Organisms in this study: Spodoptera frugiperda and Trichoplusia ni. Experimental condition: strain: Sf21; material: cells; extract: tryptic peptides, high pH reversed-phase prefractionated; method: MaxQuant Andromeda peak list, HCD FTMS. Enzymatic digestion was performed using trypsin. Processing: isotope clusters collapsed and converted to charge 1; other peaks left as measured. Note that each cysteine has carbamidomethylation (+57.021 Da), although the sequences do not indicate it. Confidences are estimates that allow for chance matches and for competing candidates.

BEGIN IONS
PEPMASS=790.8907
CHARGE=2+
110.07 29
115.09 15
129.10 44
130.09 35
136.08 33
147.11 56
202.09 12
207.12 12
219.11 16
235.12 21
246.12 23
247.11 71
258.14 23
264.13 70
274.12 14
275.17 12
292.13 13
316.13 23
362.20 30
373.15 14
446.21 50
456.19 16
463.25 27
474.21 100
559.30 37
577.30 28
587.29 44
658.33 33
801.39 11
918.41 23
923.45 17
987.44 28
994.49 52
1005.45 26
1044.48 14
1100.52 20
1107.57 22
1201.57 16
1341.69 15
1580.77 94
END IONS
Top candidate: (pyro)-QGAPHIAMESITSQK (99%)
Mods: cyclisation to pyroglutamate on the N-terminus | Molecular formula: C67H109N19O23S | Calculated monoisotopic mass: 1579.7664 Da | Observed mass: 1579.767 Da | Order not shown by the fragments: Q1-A3, P4-H5, M8-E9
Identified fragments:
110.07 Imm-H
129.10 y1-H2O
130.09 y1-NH3
147.11 y1
207.12 int PH-CO
235.12 int PH
258.14 y2-NH3
275.17 y2
362.20 y3
446.21 a5
463.25 y4
474.21 b5
559.30 a6
587.29 b6
658.33 b7
918.41 b9
923.45 y8
987.44 b10-H2O
994.49 y9
1005.45 b10
1100.52 b11-H2O
1107.57 y10
1201.57 b12-H2O
1341.69 y12
1580.77 precursor